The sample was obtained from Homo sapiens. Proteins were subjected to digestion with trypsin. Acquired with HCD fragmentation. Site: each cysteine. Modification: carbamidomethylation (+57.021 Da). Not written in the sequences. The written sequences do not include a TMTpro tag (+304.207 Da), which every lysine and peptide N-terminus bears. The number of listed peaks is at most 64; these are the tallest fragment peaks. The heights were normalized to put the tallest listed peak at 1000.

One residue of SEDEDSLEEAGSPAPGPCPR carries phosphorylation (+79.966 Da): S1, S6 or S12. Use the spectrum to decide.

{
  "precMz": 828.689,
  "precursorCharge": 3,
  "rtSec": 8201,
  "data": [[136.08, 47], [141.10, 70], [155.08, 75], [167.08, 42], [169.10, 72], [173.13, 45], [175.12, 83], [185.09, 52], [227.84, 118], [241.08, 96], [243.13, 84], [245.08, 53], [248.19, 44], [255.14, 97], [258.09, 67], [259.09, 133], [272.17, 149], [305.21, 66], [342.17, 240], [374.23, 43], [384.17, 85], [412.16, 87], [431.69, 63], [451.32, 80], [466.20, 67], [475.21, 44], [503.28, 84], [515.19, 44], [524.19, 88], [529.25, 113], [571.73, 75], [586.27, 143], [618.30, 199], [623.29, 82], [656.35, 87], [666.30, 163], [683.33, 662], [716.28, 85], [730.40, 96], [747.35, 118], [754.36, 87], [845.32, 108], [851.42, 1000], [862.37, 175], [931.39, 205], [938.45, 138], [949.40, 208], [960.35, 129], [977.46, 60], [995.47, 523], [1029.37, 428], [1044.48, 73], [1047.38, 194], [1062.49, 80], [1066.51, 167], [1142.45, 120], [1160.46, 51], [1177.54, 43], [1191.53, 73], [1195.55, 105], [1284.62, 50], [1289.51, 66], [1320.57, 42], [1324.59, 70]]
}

The observation of b3 at 716.28, b4 at 845.32 and b5 at 960.35 is consistent with S1 and inconsistent with S6. Judged by y10 at 995.47, b6 at 1047.38 and y11 at 1066.51, the fit is to S1 and not to S12. The site is S1, that is, S(+79.97)EDEDSLEEAGSPAPGPCPR.

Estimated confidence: 99%
Ion assignments: internal-PA-CO 141.10 | internal-PG 155.08 | internal-SP-H2O 167.08 | internal-PA 169.10 | y1 175.12 | internal-SP 185.09 | internal-EE-H2O 241.08 | internal-LE 243.13 | internal-ED 245.08 | y2-NH3 255.14 | internal-PC 258.09 | internal-EE 259.09 | y2 272.17 | tag ion 305.21 | y6++ 342.17 | internal-PGPC 412.16 | b2-H3PO4 503.28 | y4 529.25 | y5 586.27 | b3-H3PO4 618.30 | y6-NH3 666.30 | y6 683.33 | b3 716.28 | b4-H3PO4 747.35 | y7 754.36 | b4 845.32 | y8 851.42 | b5-H3PO4 862.37 | y9 938.45 | b6-H3PO4 949.40 | b5 960.35 | y10-H2O 977.46 | y10 995.47 | b6-H2O 1029.37 | b6 1047.38 | b7-H3PO4 1062.49 | y11 1066.51 | b7-H2O 1142.45 | b7 1160.46 | y12-H2O 1177.54 | b8-H3PO4 1191.53 | y12 1195.55 | b8 1289.51 | b9-H3PO4 1320.57 | y13 1324.59